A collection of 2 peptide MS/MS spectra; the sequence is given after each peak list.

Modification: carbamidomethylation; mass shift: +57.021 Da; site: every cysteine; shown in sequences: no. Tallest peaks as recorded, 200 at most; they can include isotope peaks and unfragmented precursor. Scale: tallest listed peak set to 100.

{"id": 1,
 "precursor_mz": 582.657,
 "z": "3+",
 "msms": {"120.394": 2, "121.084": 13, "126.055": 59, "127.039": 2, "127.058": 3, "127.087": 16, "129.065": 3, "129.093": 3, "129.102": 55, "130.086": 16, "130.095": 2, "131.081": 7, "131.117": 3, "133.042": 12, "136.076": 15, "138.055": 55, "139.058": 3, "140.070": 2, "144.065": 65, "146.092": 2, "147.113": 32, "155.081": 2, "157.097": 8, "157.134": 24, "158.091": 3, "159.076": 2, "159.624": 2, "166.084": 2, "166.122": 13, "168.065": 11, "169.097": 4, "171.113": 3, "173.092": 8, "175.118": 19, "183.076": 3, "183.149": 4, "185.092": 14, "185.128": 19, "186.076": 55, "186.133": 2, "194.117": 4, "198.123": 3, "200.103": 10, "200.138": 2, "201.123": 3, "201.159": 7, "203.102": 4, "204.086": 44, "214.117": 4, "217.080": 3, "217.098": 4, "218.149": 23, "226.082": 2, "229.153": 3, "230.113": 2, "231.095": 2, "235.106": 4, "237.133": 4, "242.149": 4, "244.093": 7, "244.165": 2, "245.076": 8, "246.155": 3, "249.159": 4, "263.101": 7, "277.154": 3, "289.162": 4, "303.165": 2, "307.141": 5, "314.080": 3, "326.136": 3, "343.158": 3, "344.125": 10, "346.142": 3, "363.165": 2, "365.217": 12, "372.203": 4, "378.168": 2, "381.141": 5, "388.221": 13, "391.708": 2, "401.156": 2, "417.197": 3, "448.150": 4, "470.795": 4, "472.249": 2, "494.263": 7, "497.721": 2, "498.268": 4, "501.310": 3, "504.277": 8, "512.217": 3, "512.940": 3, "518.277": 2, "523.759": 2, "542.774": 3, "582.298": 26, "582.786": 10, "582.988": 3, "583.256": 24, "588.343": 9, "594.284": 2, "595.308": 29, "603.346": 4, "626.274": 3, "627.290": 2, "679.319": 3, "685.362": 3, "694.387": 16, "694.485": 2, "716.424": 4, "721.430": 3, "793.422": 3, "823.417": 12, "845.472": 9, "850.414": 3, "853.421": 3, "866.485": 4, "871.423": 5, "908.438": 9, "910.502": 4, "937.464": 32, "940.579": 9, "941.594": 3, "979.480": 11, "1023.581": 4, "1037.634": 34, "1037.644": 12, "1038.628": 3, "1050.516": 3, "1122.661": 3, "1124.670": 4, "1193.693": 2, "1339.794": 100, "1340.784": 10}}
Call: KSSPPALSAALVAK plus O-linked sugar of composition HexNAc2 (+406.159 Da), site not determined
Match confidence: 0.90
Peak annotations: y1 at 147.113, y2 at 218.149, y10 at 940.579, y10++ at 470.795, y11 at 1037.634, y12 at 1124.670, b10 at 910.502, b11 at 1023.581, b12 at 1122.661, y1-H2O at 129.102, y1-NH3 at 130.086, y2-H2O at 200.138, y2-NH3 at 201.123, b2-H2O at 198.123, b13-H2O++ at 588.343, HexNAc fragment at 138.055, HexNAc fragment at 144.065, HexNAc-2H2O at 168.065, HexNAc-H2O at 186.076, HexNAc at 204.086, Y0 at 1339.794, int. SA-CO at 131.081, int. SP-CO at 157.097, int. AL-CO at 157.134, int. SA at 159.076, int. PA at 169.097, int. VA at 171.113, int. SP at 185.092, int. AL at 185.128, int. SAA at 230.113, HexNAc fragment isotope at 139.058, int. AL isotope at 186.133

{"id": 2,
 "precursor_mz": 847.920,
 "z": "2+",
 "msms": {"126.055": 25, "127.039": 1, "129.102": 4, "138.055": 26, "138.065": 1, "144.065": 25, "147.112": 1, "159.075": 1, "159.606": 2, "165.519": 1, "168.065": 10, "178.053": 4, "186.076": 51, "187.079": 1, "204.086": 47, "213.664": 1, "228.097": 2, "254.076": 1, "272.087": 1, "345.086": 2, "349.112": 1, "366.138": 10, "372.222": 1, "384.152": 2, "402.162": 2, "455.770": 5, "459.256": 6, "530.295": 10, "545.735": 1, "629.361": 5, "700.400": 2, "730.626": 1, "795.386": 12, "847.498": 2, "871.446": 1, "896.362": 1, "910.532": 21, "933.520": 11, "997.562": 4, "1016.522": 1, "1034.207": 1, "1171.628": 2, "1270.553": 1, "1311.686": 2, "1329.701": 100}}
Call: GTSSSPLAVASGPAK + O-linked sugar of composition HexNAc1Hex1 (+365.132 Da) (site open)
Match confidence: 0.90
Peak annotations: y1 at 147.112, y4 at 372.222, y5 at 459.256, y6 at 530.295, y7 at 629.361, y8 at 700.400, y10 at 910.532, y10++ at 455.770, y11 at 997.562, y13 at 1171.628, b10 at 871.446, y1-H2O at 129.102, b3-H2O at 228.097, b5-H2O at 402.162, HexNAc fragment at 138.055, HexNAc fragment at 144.065, HexNAc-2H2O at 168.065, HexNAc-H2O at 186.076, HexNAc at 204.086, HexHexNAc at 366.138, Y0 at 1329.701, int. AS at 159.075, HexNAc-H2O isotope at 187.079

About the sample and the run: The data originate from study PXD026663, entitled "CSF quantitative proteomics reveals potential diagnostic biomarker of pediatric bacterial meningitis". Species sampled: Homo sapiens. Label-free proteomics of cerebrospinal fluid from children with bacterial meningitis, viral meningitis and non-infected hospital controls. The aim is to find proteins that distinguish bacterial meningitis from the other groups as diagnostic biomarkers. Proteolytic enzyme: trypsin. Which instrument? Q Exactive. Where isotope peaks gave a fragment's charge, it was converted to its singly charged m/z.